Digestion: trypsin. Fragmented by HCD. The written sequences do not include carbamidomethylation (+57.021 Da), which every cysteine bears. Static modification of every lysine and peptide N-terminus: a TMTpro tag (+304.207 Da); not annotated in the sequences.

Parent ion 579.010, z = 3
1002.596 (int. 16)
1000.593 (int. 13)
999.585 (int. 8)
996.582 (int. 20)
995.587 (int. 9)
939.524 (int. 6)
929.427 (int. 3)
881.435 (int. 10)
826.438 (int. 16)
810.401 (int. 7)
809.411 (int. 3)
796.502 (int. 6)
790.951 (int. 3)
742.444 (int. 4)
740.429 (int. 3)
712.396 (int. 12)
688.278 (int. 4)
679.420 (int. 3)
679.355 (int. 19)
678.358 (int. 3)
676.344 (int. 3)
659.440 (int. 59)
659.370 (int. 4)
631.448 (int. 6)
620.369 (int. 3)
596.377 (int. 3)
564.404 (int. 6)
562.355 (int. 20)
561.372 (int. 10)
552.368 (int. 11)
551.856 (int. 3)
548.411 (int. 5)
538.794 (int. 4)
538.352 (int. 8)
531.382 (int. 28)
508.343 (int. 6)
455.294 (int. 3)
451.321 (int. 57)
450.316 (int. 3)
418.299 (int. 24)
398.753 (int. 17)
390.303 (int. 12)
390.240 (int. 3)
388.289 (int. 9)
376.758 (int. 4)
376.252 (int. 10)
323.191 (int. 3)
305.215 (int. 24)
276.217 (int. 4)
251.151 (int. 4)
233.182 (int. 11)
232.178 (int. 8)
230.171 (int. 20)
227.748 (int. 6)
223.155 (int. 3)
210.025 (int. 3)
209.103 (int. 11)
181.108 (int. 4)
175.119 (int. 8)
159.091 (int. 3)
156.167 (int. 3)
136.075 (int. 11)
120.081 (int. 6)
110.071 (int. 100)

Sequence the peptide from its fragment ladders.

The precursor at m/z 579.010 with charge 3+ has a neutral mass of 1734.008 Da.

y series, C-terminal end first, starting from the mass of water plus a proton (19.018):
y1 451.321: +432.303 = K(+304.21)
y2 552.368: +101.047 = T
y3 712.396: +160.028 = C(+57.02)
y4 826.438: +114.042 = N
y5 939.524: +113.086 = L/I
Spacing between the final y ion and MH+: 795.49 = residues left unassigned

From the N-terminus, the b series, with one proton (1.007) as its origin:
b1 418.299: +417.292 = L/I with the terminal +304.21
b2 531.382: +113.083 = L/I
b3 659.440: +128.058 = Q
b4 796.502: +137.062 = H

Peptide: LLQHLNCTK | calculated mass: 1734.011 Da. The ladders do not distinguish L from I.

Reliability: 0.99
Fragment ions: 451.321 (y1); 552.368 (y2); 712.396 (y3); 826.438 (y4); 939.524 (y5); 538.794 (y6²⁺); 659.370 (y8²⁺); 418.299 (b1); 531.382 (b2); 659.440 (b3); 796.502 (b4); 398.753 (b4²⁺); 455.294 (b5²⁺); 809.411 (y4-NH3); 390.240 (b4-NH3²⁺); 390.303 (a1); 631.448 (a3); 223.155 (HL-CO internal); 251.151 (HL internal); 110.071 (H immonium); 305.215 (cleaved tag)
Probably co-isolated: ASSEMALYQK (3+), giving 679.355 (b4); 742.444 (y3); 810.401 (b5); 881.435 (b6)